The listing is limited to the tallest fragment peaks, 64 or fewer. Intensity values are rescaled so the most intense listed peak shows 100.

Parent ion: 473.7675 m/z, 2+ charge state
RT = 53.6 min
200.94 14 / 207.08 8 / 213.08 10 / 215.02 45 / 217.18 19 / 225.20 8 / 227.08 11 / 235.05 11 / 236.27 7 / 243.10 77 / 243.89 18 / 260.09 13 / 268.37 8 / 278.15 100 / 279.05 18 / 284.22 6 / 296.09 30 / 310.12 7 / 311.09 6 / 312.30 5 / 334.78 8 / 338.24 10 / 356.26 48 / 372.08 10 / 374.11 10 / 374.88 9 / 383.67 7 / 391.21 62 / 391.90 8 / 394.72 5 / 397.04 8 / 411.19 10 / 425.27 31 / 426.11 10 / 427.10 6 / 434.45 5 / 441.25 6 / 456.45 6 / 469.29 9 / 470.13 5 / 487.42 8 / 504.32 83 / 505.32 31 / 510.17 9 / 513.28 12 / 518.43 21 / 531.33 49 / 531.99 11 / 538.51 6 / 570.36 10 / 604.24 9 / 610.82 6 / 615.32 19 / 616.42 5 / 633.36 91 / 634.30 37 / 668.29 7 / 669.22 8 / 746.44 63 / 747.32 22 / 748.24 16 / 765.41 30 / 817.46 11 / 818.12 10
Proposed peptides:
* EALEIIMK (firm)
Modified residues: none; Molecular formula: C42H75N9O13S; Monoisotopic mass: 945.5205 Da; Precursor mass error: -0.1 ppm; Share of listed intensity explained: 45%; Neutral mass: 945.520 Da
Ion assignments:
  278.15 y2
  633.36 y5
  504.32 y4
  746.44 y6
  391.21 y3
  634.30 y5+i
  505.32 y4+i
  296.09 b3-H2O
  747.32 y6+i
  615.32 y5-H2O
  200.94 b2
  260.09 y2-H2O
  817.46 y7

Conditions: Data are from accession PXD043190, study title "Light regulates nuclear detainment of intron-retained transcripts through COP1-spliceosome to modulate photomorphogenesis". The sample is from Arabidopsis thaliana. Experimental condition: genotype: DCS6 overexpression (YFP tag); treatment: immunoprecipitation bait DCS6 (YFP tag). The protease used was trypsin. Acquired on Orbitrap Fusion with HCD. MS2 resolution: low (0.5 m/z tolerance).